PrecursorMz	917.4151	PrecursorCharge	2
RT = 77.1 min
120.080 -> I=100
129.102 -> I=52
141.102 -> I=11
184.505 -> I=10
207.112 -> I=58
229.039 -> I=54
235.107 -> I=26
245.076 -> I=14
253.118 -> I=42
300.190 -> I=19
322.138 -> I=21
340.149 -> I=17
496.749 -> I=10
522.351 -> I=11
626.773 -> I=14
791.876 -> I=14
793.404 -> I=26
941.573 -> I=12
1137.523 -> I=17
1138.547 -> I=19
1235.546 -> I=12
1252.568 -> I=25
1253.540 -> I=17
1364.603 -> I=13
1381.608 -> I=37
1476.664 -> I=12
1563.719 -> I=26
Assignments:
imm(F): 120.080
y2-H2O: 235.107
int. ED: 245.076
y2: 253.118
y3-H2O: 322.138
y3: 340.149
b10++: 626.773
b6: 793.404
b9: 1137.523
b10-NH3: 1235.546
b10: 1252.568
b11: 1381.608
b12-H2O: 1476.664
b13-H2O: 1563.719
Assignment: KFNFQQTNEDELSFS, 0.90
Chemical formula: C81H116N20O29
Calculated monoisotopic mass: 1832.8217 Da
Explained intensity: 57%
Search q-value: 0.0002
Precursor neutral mass: 1832.816 Da

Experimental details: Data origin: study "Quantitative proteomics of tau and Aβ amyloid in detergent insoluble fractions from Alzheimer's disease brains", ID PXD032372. The biological material was derived from Homo sapiens. The sample: material: frontal cortex; clinical group: Alzheimer's disease. The proteins were cleaved with Lys-N. The peptide ions were fragmented by HCD; the mass spectrometer was Orbitrap Eclipse.